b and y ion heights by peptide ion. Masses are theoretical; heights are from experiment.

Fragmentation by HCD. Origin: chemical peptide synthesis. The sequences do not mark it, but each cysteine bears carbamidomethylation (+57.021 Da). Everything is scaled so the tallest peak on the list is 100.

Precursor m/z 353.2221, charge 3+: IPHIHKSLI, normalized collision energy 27
m/z=132.10 | y=43 | annotation=y1
m/z=348.20 | y=18 | annotation=b3
m/z=407.24 | y=57 | annotation=b7(2+)
m/z=424.26 | y=83 | annotation=y7(2+)
m/z=460.31 | y=14 | annotation=y4
m/z=463.78 | y=19 | annotation=b8(2+)
m/z=472.79 | y=100 | annotation=y8(2+)
m/z=597.37 | y=39 | annotation=y5
m/z=710.46 | y=39 | annotation=y6

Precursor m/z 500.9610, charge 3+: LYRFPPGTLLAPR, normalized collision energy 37
m/z=175.12 | y=32 | annotation=y1
m/z=217.13 | y=5 | annotation=b3(2+)
m/z=272.17 | y=28 | annotation=y2
m/z=290.67 | y=5 | annotation=b4(2+)
m/z=339.19 | y=18 | annotation=b5(2+)
m/z=343.21 | y=50 | annotation=y3
m/z=387.72 | y=2 | annotation=b6(2+)
m/z=416.23 | y=10 | annotation=b7(2+)
m/z=433.26 | y=28 | annotation=b3
m/z=456.29 | y=100 | annotation=y4
m/z=461.28 | y=3 | annotation=y9(2+)
m/z=466.75 | y=2 | annotation=b8(2+)
m/z=569.38 | y=29 | annotation=y5
m/z=580.32 | y=29 | annotation=b4
m/z=612.86 | y=4 | annotation=y11(2+)
m/z=670.42 | y=8 | annotation=y6
m/z=677.38 | y=4 | annotation=b5
m/z=694.40 | y=7 | annotation=y12(2+)
m/z=727.45 | y=19 | annotation=y7
m/z=774.43 | y=2 | annotation=b6
m/z=824.50 | y=12 | annotation=y8
m/z=831.45 | y=16 | annotation=b7
m/z=921.55 | y=1 | annotation=y9
m/z=932.50 | y=13 | annotation=b8
m/z=1045.58 | y=5 | annotation=b9
m/z=1068.62 | y=1 | annotation=y10

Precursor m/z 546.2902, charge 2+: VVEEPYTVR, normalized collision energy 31
m/z=175.12 | y=5 | annotation=y1
m/z=199.14 | y=31 | annotation=b2
m/z=274.19 | y=2 | annotation=y2
m/z=318.18 | y=15 | annotation=y5(2+)
m/z=328.19 | y=7 | annotation=b3
m/z=375.24 | y=4 | annotation=y3
m/z=457.23 | y=1 | annotation=b4
m/z=496.76 | y=1 | annotation=y8(2+)
m/z=538.30 | y=4 | annotation=y4
m/z=635.35 | y=69 | annotation=y5
m/z=764.39 | y=26 | annotation=y6
m/z=893.44 | y=100 | annotation=y7
m/z=992.50 | y=11 | annotation=y8

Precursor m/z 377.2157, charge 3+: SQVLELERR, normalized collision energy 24
m/z=166.11 | y=2 | annotation=y2(2+)
m/z=175.12 | y=3 | annotation=y1
m/z=216.10 | y=16 | annotation=b2
m/z=230.63 | y=1 | annotation=y3(2+)
m/z=287.18 | y=5 | annotation=y4(2+)
m/z=315.17 | y=1 | annotation=b3
m/z=331.22 | y=4 | annotation=y2
m/z=351.70 | y=5 | annotation=y5(2+)
m/z=408.24 | y=28 | annotation=y6(2+)
m/z=428.25 | y=1 | annotation=b4
m/z=457.77 | y=100 | annotation=y7(2+)
m/z=460.26 | y=1 | annotation=y3
m/z=478.26 | y=1 | annotation=b8(2+)
m/z=521.80 | y=6 | annotation=y8(2+)
m/z=573.35 | y=1 | annotation=y4
m/z=702.39 | y=1 | annotation=y5
m/z=815.47 | y=1 | annotation=y6